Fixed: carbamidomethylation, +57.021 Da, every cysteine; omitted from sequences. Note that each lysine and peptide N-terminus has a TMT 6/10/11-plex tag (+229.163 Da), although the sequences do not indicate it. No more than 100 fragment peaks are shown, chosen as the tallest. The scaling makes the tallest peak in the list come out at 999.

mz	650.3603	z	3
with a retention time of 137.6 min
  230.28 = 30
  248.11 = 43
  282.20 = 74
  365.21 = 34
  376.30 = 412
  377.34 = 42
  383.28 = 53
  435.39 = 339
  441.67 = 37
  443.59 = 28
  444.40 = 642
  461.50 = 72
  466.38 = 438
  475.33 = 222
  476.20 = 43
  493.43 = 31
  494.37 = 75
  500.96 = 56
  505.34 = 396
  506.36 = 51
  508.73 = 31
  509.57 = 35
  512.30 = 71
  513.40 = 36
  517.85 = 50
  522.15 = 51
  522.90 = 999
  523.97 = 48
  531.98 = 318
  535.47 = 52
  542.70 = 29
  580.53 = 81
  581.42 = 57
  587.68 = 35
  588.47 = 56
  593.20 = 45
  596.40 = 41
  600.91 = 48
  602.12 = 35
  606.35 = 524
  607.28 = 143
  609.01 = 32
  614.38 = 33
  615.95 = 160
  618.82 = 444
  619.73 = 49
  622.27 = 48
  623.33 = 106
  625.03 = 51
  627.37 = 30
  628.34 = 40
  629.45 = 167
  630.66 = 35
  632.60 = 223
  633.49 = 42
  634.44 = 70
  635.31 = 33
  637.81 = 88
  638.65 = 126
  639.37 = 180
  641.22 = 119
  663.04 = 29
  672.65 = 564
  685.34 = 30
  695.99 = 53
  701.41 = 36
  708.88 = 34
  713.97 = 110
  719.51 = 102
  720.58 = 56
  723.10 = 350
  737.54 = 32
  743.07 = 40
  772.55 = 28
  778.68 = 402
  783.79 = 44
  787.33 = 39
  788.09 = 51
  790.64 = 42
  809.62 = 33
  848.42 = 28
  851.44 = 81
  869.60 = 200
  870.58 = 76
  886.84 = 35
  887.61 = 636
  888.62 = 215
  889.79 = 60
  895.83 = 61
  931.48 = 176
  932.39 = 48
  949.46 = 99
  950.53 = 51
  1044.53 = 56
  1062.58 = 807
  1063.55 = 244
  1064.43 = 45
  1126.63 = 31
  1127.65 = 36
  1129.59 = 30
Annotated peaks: 376.30 = y1; 444.40 = y6 2+; 466.38 = b6-H2O 2+; 475.33 = b6 2+; 500.96 = y7 2+; 505.34 = y2; 506.36 = y2 M+1; 522.90 = b7-H2O 2+; 531.98 = b7 2+; 580.53 = b8 2+; 606.35 = y3; 607.28 = y3 M+1; 672.65 = b10 2+; 713.97 = b11-H2O 2+; 719.51 = y4; 720.58 = y4 M+1; 723.10 = b11 2+; 737.54 = y11 2+; 772.55 = y5-H2O; 848.42 = b5; 887.61 = y6; 888.62 = y6 M+1; 931.48 = b6-H2O; 932.39 = b6-H2O M+1; 949.46 = b6; 950.53 = b6 M+1; 1062.58 = b7; 1063.55 = b7 M+1
Peptide call: M[Oxidation]VDEQTLPALTEK (high)
Modified residues: oxidation on M1 | Molecular formula: C79[13C]8H147N17[15N]2O28S | Theoretical neutral mass: 1948.0593 Da | Error: -0.1 ppm | Share of listed intensity explained: 60% | Cleavages seen: 9 of 12 | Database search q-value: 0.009 | Species: Mus musculus | Neutral mass: 1948.059 Da | Order taken from the database: M1-V2, D3-Q5

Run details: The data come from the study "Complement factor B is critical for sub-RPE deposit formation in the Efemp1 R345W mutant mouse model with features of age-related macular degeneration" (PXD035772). The sample material stems from Mus musculus. Digestion was done with trypsin. The fragmentation method was CID, and the measurements were made on Orbitrap Fusion Lumos. Expect fragment mass errors of up to 0.5 m/z.